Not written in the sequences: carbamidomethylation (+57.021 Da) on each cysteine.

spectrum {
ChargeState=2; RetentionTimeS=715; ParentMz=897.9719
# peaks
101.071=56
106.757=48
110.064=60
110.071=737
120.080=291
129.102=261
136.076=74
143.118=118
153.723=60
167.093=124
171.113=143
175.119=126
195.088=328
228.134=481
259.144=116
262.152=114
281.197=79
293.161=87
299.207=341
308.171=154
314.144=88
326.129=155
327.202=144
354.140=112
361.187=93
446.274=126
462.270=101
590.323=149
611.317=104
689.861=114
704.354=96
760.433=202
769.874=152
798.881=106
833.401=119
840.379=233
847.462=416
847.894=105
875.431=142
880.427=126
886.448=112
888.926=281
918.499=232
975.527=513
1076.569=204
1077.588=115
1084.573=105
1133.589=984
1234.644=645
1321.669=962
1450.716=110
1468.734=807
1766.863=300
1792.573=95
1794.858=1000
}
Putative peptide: GIGVFSTGTGASGIQSLSR
Est. probability: 0.99
Mods: none
Chemical formula: C76H127N23O27
Precursor neutral mass: 1793.929 Da
Order taken from the database: G1-I2, G13-I14, S16-L17
Explained peaks: 175.119 y1 | 262.152 y2 | 462.270 y4 | 590.323 y5 | 760.433 y7 | 847.462 y8 | 918.499 y9 | 975.527 y10 | 1076.569 y11 | 1133.589 y12 | 1234.644 y13 | 1321.669 y14 | 1468.734 y15 | 171.113 b2 | 228.134 b3 | 327.202 b4 | 1450.716 y15-18 | 143.118 a2 | 299.207 a4 | 101.071 imm(Q) | 120.080 imm(F)

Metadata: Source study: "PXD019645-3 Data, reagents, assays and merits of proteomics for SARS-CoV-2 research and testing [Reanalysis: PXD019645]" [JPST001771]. Proteolysis: trypsin. Measured on Orbitrap Fusion Lumos.